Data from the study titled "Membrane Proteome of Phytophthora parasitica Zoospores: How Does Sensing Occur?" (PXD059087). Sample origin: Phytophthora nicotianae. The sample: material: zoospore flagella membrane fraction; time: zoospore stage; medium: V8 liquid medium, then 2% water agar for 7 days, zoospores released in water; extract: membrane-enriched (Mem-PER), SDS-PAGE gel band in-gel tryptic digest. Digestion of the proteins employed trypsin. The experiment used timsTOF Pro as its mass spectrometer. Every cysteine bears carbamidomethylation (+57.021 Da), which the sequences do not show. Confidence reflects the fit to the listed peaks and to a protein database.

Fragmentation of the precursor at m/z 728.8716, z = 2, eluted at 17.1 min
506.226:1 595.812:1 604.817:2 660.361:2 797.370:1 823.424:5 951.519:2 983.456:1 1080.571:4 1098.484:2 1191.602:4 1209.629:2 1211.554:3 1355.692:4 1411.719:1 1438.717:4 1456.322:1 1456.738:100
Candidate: TFQEKYGEDLVK (confidence 99%)
PTMs: none
Elemental formula: C66H101N15O22
Theoretical neutral mass: 1455.7246 Da
Error: +2.8 ppm
Intensity explained: 93%
Measured neutral mass: 1455.729 Da
Residues the ladder does not order: G7-E8, V11-K12
Assigned peaks:
| m/z | ion |
|---|---|
| 506.226 | b4+ |
| 595.812 | y10-H2O++ |
| 604.817 | y10++ |
| 660.361 | y6+ |
| 823.424 | y7+ |
| 951.519 | y8+ |
| 983.456 | b8+ |
| 1080.571 | y9+ |
| 1098.484 | b9+ |
| 1191.602 | y10-NH3+ |
| 1211.554 | b10+ |
| 1355.692 | y11+ |
| 1456.738 | parent+ |